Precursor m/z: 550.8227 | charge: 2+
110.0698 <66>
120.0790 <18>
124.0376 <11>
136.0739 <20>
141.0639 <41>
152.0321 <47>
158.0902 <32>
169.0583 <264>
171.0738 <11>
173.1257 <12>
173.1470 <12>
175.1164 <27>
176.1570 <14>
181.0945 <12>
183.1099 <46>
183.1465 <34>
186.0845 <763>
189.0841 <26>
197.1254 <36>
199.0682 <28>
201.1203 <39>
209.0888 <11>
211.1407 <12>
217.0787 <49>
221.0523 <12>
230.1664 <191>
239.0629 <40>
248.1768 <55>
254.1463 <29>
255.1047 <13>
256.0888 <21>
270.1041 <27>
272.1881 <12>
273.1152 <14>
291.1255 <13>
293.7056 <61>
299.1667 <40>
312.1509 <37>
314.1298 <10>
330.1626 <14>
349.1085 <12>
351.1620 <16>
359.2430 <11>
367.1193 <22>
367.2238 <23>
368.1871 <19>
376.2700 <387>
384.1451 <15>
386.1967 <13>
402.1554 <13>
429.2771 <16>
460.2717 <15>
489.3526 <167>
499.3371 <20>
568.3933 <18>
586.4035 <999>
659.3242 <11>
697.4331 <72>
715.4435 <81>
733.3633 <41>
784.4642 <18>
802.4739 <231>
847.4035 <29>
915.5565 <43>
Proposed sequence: GQISEPLK[TMT6plex]
Assignment confidence: 99%
Formula: C46[13C]4H86N11[15N]O15
Theoretical neutral mass: 1099.6440 Da
Precursor error: -12.0 ppm
Matched intensity: 81%
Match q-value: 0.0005
Protein: Hexokinase-1 (Hk1, P17710)
Neutral mass: 1099.631 Da
Ion assignments: 158.0902 = a2, 169.0583 = b2-NH3, 173.1257 = int. IS-CO, 183.1099 = int. IS-H2O, 183.1465 = int. PL-CO, 186.0845 = b2, 189.0841 = int. SE-CO, 199.0682 = int. SE-H2O, 201.1203 = int. IS, 211.1407 = int. PL, 217.0787 = int. SE, 230.1664 = cleaved tag, 299.1667 = b3, 312.1509 = int. ISE-H2O, 314.1298 = int. SEP, 330.1626 = int. ISE, 359.2430 = y1-NH3, 368.1871 = b4-H2O, 376.2700 = y1, 386.1967 = b4, 489.3526 = y2, 568.3933 = y3-H2O, 586.4035 = y3, 697.4331 = y4-H2O, 715.4435 = y4, 784.4642 = y5-H2O, 802.4739 = y5, 915.5565 = y6

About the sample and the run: Origin (species): Mus musculus. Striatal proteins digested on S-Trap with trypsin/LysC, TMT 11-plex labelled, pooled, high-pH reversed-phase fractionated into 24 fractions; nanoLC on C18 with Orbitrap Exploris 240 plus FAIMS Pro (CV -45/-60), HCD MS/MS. Enzyme used for proteolysis: trypsin. Note that the data were acquired on Orbitrap Exploris 240 with HCD fragmentation.